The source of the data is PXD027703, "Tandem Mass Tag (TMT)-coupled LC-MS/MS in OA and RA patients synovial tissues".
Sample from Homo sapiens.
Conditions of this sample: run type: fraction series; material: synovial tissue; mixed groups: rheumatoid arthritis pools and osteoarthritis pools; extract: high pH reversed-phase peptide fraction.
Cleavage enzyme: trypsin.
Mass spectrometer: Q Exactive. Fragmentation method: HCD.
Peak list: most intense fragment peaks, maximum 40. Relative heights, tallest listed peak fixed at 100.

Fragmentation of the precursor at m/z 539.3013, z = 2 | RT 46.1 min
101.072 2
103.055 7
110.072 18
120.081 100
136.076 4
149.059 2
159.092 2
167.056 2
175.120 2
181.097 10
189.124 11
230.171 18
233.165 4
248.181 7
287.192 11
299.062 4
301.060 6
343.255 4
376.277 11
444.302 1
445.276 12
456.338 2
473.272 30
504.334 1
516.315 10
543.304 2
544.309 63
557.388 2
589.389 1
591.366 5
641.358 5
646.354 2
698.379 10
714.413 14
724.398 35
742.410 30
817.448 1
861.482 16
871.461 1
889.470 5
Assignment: (+229.16)-GWAPTFLG
Probability correct: 98%
Mods: a TMT 6/10/11-plex tag on the N-terminus
Molecular formula: C50[13C]4H77N10[15N]O12
Calculated monoisotopic mass: 1076.5858 Da
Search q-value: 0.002
Organism: Homo sapiens
Order not shown by the fragments: L7-G8
Peaks accounted for: 120.08 -> imm. F; 159.09 -> imm. W; 189.12 -> y2; 230.17 -> intact tag; 287.19 -> b1; 445.28 -> a2; 473.27 -> b2; 516.32 -> a3; 544.31 -> b3; 641.36 -> b4; 714.41 -> a5; 724.40 -> b5-18; 742.41 -> b5; 861.48 -> a6; 871.46 -> b6-18; 889.47 -> b6